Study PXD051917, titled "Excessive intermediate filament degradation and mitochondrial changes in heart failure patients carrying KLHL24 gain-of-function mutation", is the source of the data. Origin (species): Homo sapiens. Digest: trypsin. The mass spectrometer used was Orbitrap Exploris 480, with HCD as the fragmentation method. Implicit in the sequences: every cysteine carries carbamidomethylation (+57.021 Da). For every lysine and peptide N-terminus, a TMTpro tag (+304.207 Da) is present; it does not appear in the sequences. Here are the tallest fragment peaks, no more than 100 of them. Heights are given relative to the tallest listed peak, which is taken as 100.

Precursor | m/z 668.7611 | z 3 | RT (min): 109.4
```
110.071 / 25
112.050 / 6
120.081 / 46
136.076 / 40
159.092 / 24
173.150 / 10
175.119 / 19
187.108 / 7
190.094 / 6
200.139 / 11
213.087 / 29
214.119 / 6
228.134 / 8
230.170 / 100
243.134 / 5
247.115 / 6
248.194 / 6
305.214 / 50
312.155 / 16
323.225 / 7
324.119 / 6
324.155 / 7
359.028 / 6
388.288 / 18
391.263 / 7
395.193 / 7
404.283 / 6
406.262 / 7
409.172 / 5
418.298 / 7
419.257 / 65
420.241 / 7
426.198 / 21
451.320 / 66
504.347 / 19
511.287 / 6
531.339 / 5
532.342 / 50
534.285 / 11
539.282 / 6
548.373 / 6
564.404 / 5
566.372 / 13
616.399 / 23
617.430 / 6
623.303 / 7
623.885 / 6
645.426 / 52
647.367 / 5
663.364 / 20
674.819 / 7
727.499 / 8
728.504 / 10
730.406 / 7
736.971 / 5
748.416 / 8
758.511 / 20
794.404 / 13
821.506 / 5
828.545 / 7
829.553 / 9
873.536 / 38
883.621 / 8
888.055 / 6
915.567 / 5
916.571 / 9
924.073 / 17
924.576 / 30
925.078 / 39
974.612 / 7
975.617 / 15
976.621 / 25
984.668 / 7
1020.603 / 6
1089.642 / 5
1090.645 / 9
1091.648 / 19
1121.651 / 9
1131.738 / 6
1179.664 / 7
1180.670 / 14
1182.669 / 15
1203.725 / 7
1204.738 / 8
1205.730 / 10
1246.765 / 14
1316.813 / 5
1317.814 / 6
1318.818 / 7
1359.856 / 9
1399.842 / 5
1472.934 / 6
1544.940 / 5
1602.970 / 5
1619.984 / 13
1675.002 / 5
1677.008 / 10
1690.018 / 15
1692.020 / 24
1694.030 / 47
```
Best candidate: NILIDFTKK
How sure: 99%
Other contenders: n/a
PTMs: only the fixed ones
Cleavages seen: 8 of 8
Stretches of unproven order: none
Peaks accounted for: 120.081 is immonium F, 305.214 is cleaved tag, 391.263 is a1, 419.257 is b1, 451.320 is y1, 504.347 is a2, 532.342 is b2, 566.372 is y4(2+), 617.430 is a3, 623.885 is y5(2+), 645.426 is b3, 736.971 is y7(2+), 758.511 is b4, 873.536 is b5, 883.621 is y2, 984.668 is y3, 1020.603 is b6, 1121.651 is b7, 1131.738 is y4, 1246.765 is y5, 1359.856 is y6, 1472.934 is y7